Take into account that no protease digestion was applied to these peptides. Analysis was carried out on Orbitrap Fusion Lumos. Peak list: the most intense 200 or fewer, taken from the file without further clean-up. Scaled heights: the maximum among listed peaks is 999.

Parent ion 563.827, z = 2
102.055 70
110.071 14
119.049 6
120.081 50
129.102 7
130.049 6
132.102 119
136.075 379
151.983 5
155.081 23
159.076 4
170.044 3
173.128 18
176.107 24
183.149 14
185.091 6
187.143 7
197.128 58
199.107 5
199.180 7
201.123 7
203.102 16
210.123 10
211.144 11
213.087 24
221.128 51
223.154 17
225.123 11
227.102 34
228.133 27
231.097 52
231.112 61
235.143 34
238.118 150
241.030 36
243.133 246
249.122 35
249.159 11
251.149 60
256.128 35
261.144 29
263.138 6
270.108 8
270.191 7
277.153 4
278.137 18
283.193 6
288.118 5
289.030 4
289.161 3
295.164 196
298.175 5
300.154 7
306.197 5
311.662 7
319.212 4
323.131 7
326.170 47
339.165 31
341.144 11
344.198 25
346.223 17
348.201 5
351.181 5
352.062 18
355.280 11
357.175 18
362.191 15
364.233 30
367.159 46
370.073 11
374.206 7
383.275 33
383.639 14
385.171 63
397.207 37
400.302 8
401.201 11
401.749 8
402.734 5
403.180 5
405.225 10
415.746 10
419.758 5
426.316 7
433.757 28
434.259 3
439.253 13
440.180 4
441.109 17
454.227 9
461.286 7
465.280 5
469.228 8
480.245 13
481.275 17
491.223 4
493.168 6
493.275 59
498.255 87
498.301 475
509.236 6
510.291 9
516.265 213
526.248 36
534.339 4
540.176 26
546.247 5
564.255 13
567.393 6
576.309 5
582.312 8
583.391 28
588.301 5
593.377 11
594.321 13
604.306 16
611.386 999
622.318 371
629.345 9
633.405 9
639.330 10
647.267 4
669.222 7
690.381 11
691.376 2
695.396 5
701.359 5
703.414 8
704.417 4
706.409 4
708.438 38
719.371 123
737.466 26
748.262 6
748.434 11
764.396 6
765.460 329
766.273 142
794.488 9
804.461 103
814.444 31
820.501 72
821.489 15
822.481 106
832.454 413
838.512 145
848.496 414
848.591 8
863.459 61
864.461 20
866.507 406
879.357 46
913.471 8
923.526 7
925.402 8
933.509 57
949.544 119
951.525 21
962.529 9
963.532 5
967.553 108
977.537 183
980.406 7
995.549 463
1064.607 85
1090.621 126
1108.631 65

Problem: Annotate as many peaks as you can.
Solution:
  132.102 y1 +L
  261.144 y2 +E
  362.191 y3 +T
  516.265 y5 +PG
  629.345 y6 +L
  270.191 b2 +RL
  383.275 b3 +I
  498.301 b4 +D
  611.386 b5 +L
  306.197 b5++
  708.438 b6 +P
  765.460 b7 +G
  866.507 b8 +T
  433.757 b8++
  995.549 b9 +E
  243.133 y2-H2O
  401.201 y4-H2O
  498.255 y5-H2O
  481.275 b4-NH3
  593.377 b5-H2O
  748.434 b7-NH3
  848.496 b8-H2O
  977.537 b9-H2O
  355.280 a3
  583.391 a5
  737.466 a7
  838.512 a8
  967.553 a9
  155.081 internal PG
  159.076 internal GT
  183.149 internal LP-CO
  203.102 internal TE-CO
  211.144 internal LP
  213.087 internal TE-H2O
  231.097 internal TE
  238.118 internal PGT-H2O
  256.128 internal PGT
  270.108 internal GTE-H2O
  288.118 internal GTE
  326.170 internal DLP
  385.171 internal PGTE
  439.253 internal IDLP
  102.055 imm. E
  434.259 b8++ 13C

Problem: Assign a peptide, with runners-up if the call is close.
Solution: RLIDLPGTEL (99%)
Apparently also in the isolation window: HLLEEPIYL (2+), giving b2 251.149, y2 295.164, b3 364.233, b4 493.275, b5 622.318, b6 719.371, b7 832.454